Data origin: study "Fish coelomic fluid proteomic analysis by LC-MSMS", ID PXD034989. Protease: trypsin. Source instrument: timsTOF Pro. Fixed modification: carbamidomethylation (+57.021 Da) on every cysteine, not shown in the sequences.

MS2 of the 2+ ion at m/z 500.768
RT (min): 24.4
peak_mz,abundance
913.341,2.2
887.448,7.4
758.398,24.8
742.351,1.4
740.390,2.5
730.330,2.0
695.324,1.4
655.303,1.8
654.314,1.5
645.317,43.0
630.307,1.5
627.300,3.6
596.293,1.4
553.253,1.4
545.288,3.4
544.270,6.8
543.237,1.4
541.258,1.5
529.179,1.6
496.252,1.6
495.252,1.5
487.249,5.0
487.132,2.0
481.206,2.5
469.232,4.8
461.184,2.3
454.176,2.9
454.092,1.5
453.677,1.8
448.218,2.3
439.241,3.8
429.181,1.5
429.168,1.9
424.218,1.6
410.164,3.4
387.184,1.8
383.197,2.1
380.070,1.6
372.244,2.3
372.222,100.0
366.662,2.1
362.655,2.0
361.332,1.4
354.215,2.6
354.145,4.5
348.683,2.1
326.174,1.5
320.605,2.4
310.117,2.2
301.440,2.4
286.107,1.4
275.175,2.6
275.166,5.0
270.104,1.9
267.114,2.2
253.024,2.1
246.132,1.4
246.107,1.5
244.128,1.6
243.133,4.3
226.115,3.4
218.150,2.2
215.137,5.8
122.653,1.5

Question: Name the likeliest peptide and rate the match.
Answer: LEITGDPGAK
Reliability: 0.99
Other possibilities: n/a

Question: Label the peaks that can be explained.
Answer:
ion	m/z
y2	218.150
y4	372.222
y5	487.249
y5++	244.128
y6	544.270
y7	645.317
y8	758.398
y9	887.448
b2	243.133
y4-H2O	354.215
y7-H2O	627.300
y8-H2O	740.390
a2	215.137
internal ITGD	387.184

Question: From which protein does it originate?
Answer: Complement C3-like (LOC113097363, A0A6P6PBH0, Carassius auratus), residues 573 to 582; the same sequence is also encoded elsewhere (other genes: 21).